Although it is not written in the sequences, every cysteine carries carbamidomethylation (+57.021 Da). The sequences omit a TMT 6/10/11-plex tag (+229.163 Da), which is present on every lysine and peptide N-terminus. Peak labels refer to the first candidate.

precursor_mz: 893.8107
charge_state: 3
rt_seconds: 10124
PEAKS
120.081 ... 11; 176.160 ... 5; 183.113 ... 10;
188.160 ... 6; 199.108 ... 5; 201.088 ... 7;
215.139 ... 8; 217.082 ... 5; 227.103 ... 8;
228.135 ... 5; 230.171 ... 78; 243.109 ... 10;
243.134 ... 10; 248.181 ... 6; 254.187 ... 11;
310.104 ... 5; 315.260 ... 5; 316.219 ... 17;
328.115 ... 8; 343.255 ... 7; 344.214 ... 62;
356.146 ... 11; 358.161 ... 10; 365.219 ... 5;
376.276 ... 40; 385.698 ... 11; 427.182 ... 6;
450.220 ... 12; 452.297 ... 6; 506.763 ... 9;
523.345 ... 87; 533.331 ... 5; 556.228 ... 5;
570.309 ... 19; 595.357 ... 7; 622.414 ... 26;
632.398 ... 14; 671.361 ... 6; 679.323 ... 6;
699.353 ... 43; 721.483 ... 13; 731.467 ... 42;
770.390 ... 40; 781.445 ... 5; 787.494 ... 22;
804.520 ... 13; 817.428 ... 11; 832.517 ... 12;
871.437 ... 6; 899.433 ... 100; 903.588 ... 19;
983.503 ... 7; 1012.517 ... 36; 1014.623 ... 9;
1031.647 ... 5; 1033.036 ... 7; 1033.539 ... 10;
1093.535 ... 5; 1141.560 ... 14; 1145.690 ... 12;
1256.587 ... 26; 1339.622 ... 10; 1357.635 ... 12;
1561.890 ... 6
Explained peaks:
120.081 → immonium F
199.108 → internal PE-28
201.088 → internal EA
215.139 → internal TL
217.082 → internal DT
227.103 → internal PE
228.135 → internal LN
230.171 → cleaved tag
243.109 → internal NQ
243.134 → internal EL
316.219 → a1
344.214 → b1
356.146 → internal PEE
358.161 → internal LED
376.276 → y1
427.182 → internal PEEA
523.345 → y2
556.228 → internal PEEAE
570.309 → b3
622.414 → y3
671.361 → a4
699.353 → b4
721.483 → y4
770.390 → b5
804.520 → y5-64
871.437 → a6
899.433 → b6
903.588 → y6-64
1012.517 → b7
1031.647 → y7-64
1141.560 → b8
1145.690 → y8-64
1256.587 → b9
1339.622 → b10-18
1357.635 → b10
Interpretation: NPEEAELEDTLNQVM[Oxidation]VVFK
Certainty: fairly high, 90%
Also possible: -
Mods: oxidation on M15
Molecular formula: C112[13C]8H193N25[15N]2O39S
Matched intensity: 74%
Bond coverage: 13 of 18
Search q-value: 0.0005
Protein: Cullin-1 (CUL1, Q13616)
Residues: 436-454
Organism: Homo sapiens
Neutral mass: 2678.410 Da

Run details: Organism(s): Homo sapiens. The sample: material: lung tissue; clinical group: never-smoker lung adenocarcinoma without EGFR or ALK alteration; extract: tryptic peptides, high-pH reversed-phase fraction, global proteome; fraction: 12. Digest: trypsin. Measured on Q Exactive (HCD).